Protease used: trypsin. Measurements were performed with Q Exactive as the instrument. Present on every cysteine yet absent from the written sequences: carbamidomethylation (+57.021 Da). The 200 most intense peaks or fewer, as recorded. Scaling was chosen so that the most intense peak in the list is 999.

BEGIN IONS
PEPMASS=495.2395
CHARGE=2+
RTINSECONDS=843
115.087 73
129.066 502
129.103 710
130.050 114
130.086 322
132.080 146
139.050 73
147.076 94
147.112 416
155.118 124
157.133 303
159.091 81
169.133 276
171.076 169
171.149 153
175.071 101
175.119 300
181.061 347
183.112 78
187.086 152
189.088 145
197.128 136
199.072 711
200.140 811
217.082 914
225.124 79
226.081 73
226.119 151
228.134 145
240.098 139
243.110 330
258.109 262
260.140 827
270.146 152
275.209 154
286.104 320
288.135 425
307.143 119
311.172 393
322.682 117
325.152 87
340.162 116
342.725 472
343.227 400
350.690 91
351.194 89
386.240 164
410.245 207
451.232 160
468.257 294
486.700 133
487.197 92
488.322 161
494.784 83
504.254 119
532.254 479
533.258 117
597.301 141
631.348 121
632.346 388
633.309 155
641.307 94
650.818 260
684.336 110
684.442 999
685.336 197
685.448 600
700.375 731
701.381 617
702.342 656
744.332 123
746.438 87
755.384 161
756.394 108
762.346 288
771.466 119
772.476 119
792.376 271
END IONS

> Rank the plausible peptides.
NLETPQCK
How sure: 0.98
Could also be: none

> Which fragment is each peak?
129.103 is y1-H2O+, 130.086 is y1-NH3+, 147.112 is y1+, 200.140 is a2+, 228.134 is b2+, 307.143 is y2+, 532.254 is y4+, 533.258 is y4+ 13C, 744.332 is y6-H2O+, 762.346 is y6+

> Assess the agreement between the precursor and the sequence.
Calculated m/z 495.2397 implies an error of -0.3 ppm.

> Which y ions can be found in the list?
y1, y2, y4 and y6.